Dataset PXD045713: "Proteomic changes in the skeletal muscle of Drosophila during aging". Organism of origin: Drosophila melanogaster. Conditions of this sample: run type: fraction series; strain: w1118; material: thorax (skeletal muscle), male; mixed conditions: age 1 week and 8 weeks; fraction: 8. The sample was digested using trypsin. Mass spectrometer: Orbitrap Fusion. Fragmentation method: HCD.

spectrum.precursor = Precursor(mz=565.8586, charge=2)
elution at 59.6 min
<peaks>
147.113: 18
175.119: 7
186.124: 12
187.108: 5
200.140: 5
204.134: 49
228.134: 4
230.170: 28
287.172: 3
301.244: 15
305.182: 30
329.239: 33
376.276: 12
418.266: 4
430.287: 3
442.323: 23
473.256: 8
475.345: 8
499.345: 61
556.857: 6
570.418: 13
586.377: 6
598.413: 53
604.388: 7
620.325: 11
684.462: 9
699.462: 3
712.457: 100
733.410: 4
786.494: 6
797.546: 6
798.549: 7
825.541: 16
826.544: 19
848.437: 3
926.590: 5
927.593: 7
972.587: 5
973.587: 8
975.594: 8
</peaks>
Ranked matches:
1. [+229.1629]-SLVGLSVAR (very likely)
Modified residues: a TMT 6/10/11-plex tag on the N-terminus
Calculated mass: 1129.7022 Da
Matched intensity: 9%
Bond coverage: 5 of 8
Source protein: E3 ubiquitin-protein ligase hyd (hyd, P51592)
Precursor neutral mass: 1129.703 Da
Labelled peaks: 175.12 -> y1, 230.17 -> tag ion, 430.29 -> b2, 556.86 -> p-H2O^2+, 586.38 -> b4, 699.46 -> b5, 786.49 -> b6